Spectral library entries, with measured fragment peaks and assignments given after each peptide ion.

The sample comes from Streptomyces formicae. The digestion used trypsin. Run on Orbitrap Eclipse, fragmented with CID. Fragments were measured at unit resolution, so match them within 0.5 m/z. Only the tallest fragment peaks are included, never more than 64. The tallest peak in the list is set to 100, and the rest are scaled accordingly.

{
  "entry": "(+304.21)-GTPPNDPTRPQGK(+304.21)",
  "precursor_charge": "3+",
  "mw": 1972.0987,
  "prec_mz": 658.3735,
  "peaks": [[544.46, 100.0, "y7++"], [886.44, 33.9, "b6+"], [640.50, 18.5], [906.94, 17.0], [908.48, 16.6], [908.99, 13.9], [909.91, 13.5], [907.48, 11.1], [887.46, 10.6, "b6+ iso1"], [463.26, 6.9, "b2+"], [910.48, 6.7], [755.85, 6.5, "y11++"], [909.45, 6.1], [906.43, 6.0], [907.95, 5.8], [756.37, 5.5], [643.80, 4.8], [676.59, 4.5], [733.47, 4.2], [436.25, 3.6], [1087.63, 2.9, "y7+"], [649.42, 2.6], [418.23, 2.6], [872.36, 2.5], [545.37, 2.4], [321.17, 2.4], [620.82, 2.3, "b9++"], [608.25, 2.3], [871.48, 1.8], [694.60, 1.8], [930.50, 1.7], [927.52, 1.7], [885.42, 1.6], [872.93, 1.6], [621.37, 1.6], [899.91, 1.6], [608.72, 1.6], [806.44, 1.5], [424.27, 1.5], [631.82, 1.5], [625.48, 1.4], [622.64, 1.4], [898.45, 1.4], [868.40, 1.4], [886.02, 1.1], [627.28, 1.1], [1088.59, 1.1, "y7+ iso1"], [810.79, 1.1], [901.47, 1.1], [933.60, 1.1], [598.29, 1.1], [362.21, 1.1], [899.42, 1.1], [445.26, 1.0], [626.28, 1.0], [641.63, 1.0], [623.25, 1.0], [771.38, 1.0]]
}
Match confidence: very strong

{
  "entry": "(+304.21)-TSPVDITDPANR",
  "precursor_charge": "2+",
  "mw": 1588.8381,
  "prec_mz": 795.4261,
  "peaks": [[1133.57, 100.0, "b8+"], [457.25, 75.1, "y4+"], [786.53, 20.2], [804.45, 16.0, "b5+"], [1134.54, 14.2, "b8+ iso1"], [1434.67, 10.6], [1433.71, 5.9], [1097.56, 5.7, "y10+"], [1184.58, 5.6, "y11+"], [458.21, 5.1, "y4+ iso1"], [440.23, 4.8, "y4-NH3+"], [917.53, 4.1, "b6+"], [493.26, 3.8, "b2+"], [1430.69, 3.7], [760.47, 3.5], [406.23, 3.5, "b1+"], [777.37, 3.4], [1115.59, 3.0, "b8-H2O+"], [742.82, 2.7], [1429.72, 2.7], [1435.68, 2.6], [689.44, 2.6, "b4+"], [1018.55, 2.2, "b7+"], [1431.75, 2.0], [773.38, 2.0], [787.44, 1.8], [456.81, 1.8], [1360.71, 1.7], [777.91, 1.6], [901.38, 1.6], [1132.65, 1.6], [1415.68, 1.5], [673.35, 1.4], [763.36, 1.4], [1432.73, 1.4], [774.26, 1.3], [1428.64, 1.3], [725.30, 1.1], [439.22, 1.1], [755.03, 1.1], [423.20, 1.1], [805.50, 1.1, "b5+ iso1"], [1416.67, 1.1]]
}
Match confidence: very strong

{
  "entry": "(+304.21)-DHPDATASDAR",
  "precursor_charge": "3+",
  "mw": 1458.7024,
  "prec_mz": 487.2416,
  "peaks": [[607.77, 100.0, "b9++"], [452.26, 97.9, "y9++"], [246.13, 58.2, "y2+"], [557.30, 46.9, "b2+"], [608.32, 39.2], [478.22, 35.8], [469.26, 28.0], [481.35, 25.2, "p-H2O+++"], [447.53, 20.2], [420.58, 20.0, "b5++"], [385.26, 17.9, "b4++"], [598.82, 13.6, "b9-H2O++"], [470.23, 12.2], [478.81, 12.2], [691.34, 11.0, "y7+"], [475.40, 9.8], [443.19, 8.8, "y9-H2O++"], [477.54, 8.4], [175.06, 8.1, "y1+"], [465.27, 7.6], [519.25, 7.5, "y5+"], [599.28, 7.4], [464.69, 7.3], [606.97, 6.7], [558.29, 6.6, "b2+ iso1"], [453.35, 6.3], [448.22, 6.2, "y4+"], [471.29, 6.1], [434.72, 6.0], [472.34, 5.8], [620.30, 5.8, "y6+"], [658.18, 5.7], [438.24, 5.0], [549.29, 5.0], [247.11, 4.9], [456.24, 4.5], [806.35, 4.1, "y8+"], [607.35, 3.3], [652.28, 3.3], [213.14, 3.2], [175.98, 3.1], [539.30, 2.9, "b2-H2O+"], [506.77, 2.8, "b7++"], [692.34, 2.5, "y7+ iso1"], [521.27, 2.5], [652.88, 2.4], [530.31, 2.4], [229.02, 2.4], [529.32, 2.3, "a2+"], [659.06, 2.2], [385.75, 2.1], [265.06, 2.0], [279.05, 2.0], [556.21, 1.8], [746.48, 1.8], [651.77, 1.7], [363.17, 1.7], [387.21, 1.7], [550.26, 1.6], [384.70, 1.5], [230.09, 1.5], [535.22, 1.5], [158.03, 1.5], [228.13, 1.5]]
}
Match confidence: very strong

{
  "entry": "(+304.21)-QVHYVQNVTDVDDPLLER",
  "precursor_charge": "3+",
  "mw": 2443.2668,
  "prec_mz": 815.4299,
  "peaks": [[636.83, 100.0], [1172.55, 98.5, "y10+"], [627.34, 80.2, "y5+"], [1173.61, 79.4], [637.33, 73.5, "b8++"], [416.68, 63.6, "b4++"], [909.86, 58.6, "b13++"], [745.34, 44.8, "b10++"], [530.20, 37.4, "y4+"], [794.92, 31.9, "b11++"], [623.30, 29.6], [587.36, 29.2], [857.42, 27.0, "y7+"], [587.79, 26.5, "b7++"], [1174.73, 25.3], [622.75, 25.2], [901.48, 24.5], [1386.59, 23.9], [1071.41, 23.2, "y9+"], [794.50, 21.9], [744.90, 21.6], [909.36, 21.2], [669.34, 20.6, "b3+"], [637.84, 20.1], [628.28, 19.0, "y5+ iso1"], [530.71, 19.0, "b6++"], [1272.64, 18.6, "b8+"], [466.19, 18.5, "b5++"], [321.27, 17.2], [931.41, 16.9, "b5+"], [1014.44, 16.7, "b15++"], [532.36, 16.4, "b2+"], [1072.43, 15.7], [670.37, 14.8], [852.43, 14.8, "b12++"], [858.45, 14.1, "y7+ iso1"], [742.68, 14.0], [742.32, 13.8, "y6+"], [679.19, 13.5], [614.80, 12.8], [1174.38, 12.5], [678.78, 12.5], [1514.56, 12.4], [786.80, 11.8], [466.64, 11.8], [402.60, 11.7], [1071.88, 10.9], [1073.48, 10.9], [956.50, 10.7, "y8+"], [1497.72, 10.5], [933.61, 10.4], [628.72, 10.4], [516.74, 10.3], [335.08, 10.3, "b3++"], [1014.94, 10.3], [417.25, 10.3, "y3+"], [335.41, 10.0], [748.75, 9.9], [780.78, 9.8], [1513.75, 9.7, "y13+"], [1613.75, 9.7], [687.35, 9.6, "b9++"], [957.31, 9.4], [1385.90, 9.4]]
}
Match confidence: very strong